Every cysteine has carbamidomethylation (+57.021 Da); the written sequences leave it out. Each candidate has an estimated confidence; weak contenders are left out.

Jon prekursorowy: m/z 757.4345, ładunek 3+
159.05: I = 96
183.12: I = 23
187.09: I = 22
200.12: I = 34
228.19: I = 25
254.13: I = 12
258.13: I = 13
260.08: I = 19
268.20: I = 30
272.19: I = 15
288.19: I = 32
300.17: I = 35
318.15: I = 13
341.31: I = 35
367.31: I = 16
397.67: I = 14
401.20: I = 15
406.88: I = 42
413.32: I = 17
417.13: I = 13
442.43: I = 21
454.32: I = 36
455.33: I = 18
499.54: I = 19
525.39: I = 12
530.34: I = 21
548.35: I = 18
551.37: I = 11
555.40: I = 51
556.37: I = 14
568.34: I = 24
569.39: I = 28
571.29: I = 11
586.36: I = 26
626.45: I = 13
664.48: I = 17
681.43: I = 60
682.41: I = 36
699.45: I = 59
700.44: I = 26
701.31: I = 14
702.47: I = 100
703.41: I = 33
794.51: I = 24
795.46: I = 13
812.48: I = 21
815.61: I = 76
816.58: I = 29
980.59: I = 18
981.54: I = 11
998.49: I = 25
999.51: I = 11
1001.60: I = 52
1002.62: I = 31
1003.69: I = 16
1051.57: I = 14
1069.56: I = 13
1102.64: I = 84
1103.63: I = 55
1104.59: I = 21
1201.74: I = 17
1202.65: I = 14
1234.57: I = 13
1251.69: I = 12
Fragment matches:
| m/z | ion |
|---|---|
| 702.47 | y6 |
| 159.05 | W immonium |
| 1102.64 | y9 |
| 815.61 | y7 |
| 681.43 | b7-H2O |
| 699.45 | b7 |
| 1103.63 | y9 isotope |
| 1001.60 | y8 |
| 555.40 | y5 |
| 454.32 | y4 |
| 341.31 | b3 |
| 200.12 | a2 |
| 703.41 | y6 isotope |
| 1002.62 | y8 isotope |
| 268.20 | y2 |
| 816.58 | y7 isotope |
| 569.39 | b6-NH3 |
| 586.36 | b6 |
| 700.44 | b7 isotope |
| 228.19 | b2 |
| 998.49 | b10 |
| 568.34 | b6-H2O |
| 794.51 | b8-H2O |
| 812.48 | b8 |
| 442.43 | b9^2 |
| 980.59 | b10-H2O |
| 1201.74 | y10 |
| 367.31 | y3 |
| 556.37 | y5 isotope |
| 1202.65 | y10 isotope |
| 1051.57 | b11-H2O |
| 626.45 | b13-H2O^2 |
| 1069.56 | b11 |
| 1251.69 | b13-H2O |
| 981.54 | b10-H2O isotope |
| 999.51 | b10 isotope |
Peptide: QVLSGTLLADAVTWLFTSVLK[+8.0142], probability 99%
PTMs: a heavy SILAC label on K21
Elemental formula: C100[13C]6H172N22[15N]2O30
Calculated monoisotopic mass: 2269.2813 Da
Share of listed intensity explained: 70%
Protein: Exportin-5 (XPO5, Q9HAV4)
Taxon: Homo sapiens
Precursor neutral mass: 2269.282 Da
Order not shown by the fragments: Q1-V2, S4-T6, L20-K21

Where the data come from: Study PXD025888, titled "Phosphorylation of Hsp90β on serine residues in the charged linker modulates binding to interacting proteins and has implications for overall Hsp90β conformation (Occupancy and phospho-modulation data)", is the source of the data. The specimen is from Homo sapiens. Mass spectrometer used: Orbitrap Fusion. Fragment masses are of low resolution, good to about 0.5 m/z.